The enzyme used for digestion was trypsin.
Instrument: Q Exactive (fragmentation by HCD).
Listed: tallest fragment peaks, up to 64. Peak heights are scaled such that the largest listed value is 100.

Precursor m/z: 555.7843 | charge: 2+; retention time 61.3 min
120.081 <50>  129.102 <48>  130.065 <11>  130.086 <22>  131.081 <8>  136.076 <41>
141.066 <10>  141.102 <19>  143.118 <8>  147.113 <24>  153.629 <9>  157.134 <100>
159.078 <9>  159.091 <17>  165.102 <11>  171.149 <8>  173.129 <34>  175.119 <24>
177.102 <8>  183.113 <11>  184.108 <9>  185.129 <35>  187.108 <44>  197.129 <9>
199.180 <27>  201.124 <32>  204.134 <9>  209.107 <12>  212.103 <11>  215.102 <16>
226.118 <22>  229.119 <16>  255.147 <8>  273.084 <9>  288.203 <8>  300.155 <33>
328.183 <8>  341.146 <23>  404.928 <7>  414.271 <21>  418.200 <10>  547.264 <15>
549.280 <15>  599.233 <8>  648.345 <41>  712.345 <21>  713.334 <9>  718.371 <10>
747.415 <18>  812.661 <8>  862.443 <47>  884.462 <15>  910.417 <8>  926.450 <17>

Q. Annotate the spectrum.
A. Y immonium at 136.076, a2+ at 157.134, y1+ at 175.119, b2+ at 185.129, y2+ at 288.203, b3+ at 300.155, y4+ at 549.280, y5-CH4SO+ at 648.345, y5+ at 712.345, y6-CH4SO+ at 747.415, y7-CH4SO+ at 862.443, y7+ at 926.450

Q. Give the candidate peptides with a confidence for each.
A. ALDVYNM[Oxidation]LR
Est. probability: 99%
Alternative assignments: none found

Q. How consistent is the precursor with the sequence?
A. Calculated m/z 555.7842 implies an error of +0.1 ppm.

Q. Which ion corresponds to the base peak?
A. The ion a2+ accounts for m/z 157.134: the first 2 residues (AL), charge 1+, minus CO.

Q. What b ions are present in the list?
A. b2 and b3.